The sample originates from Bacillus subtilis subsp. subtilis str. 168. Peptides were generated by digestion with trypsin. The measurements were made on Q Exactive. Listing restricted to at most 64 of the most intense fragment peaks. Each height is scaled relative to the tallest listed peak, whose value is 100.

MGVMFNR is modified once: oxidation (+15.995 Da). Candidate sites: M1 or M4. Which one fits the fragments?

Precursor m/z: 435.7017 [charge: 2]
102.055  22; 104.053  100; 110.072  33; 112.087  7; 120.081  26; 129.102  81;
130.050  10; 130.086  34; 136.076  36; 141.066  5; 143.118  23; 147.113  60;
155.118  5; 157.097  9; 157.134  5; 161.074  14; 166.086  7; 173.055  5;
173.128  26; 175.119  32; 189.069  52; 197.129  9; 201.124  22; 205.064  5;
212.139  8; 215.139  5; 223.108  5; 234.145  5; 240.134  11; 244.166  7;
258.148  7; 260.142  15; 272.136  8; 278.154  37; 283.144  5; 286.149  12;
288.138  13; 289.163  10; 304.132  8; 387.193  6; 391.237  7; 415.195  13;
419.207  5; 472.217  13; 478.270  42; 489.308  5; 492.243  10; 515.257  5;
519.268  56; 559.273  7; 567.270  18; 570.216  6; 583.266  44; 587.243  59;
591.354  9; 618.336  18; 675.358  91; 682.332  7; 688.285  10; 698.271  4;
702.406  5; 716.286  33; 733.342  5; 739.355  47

The modification is assigned to M4: MGVM[Oxidation]FNR. On the basis of b2 at 189.069, y4 at 583.266 and y6 at 739.355, the site that fits is M4, not M1.

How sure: secure
Fragment ions: {"104.05": "Imm-M", "112.09": "Imm-R-NH3", "120.08": "Imm-F", "161.07": "a2", "175.12": "y1", "189.07": "b2", "260.14": "a3", "272.14": "y2-NH3", "288.14": "b3", "289.16": "y2", "304.13": "int GVM[Oxidation]", "419.21": "y3-NH3", "519.27": "y4-CH4SO", "583.27": "y4", "618.34": "y5-CH4SO", "675.36": "y6-CH4SO", "682.33": "y5", "739.36": "y6"}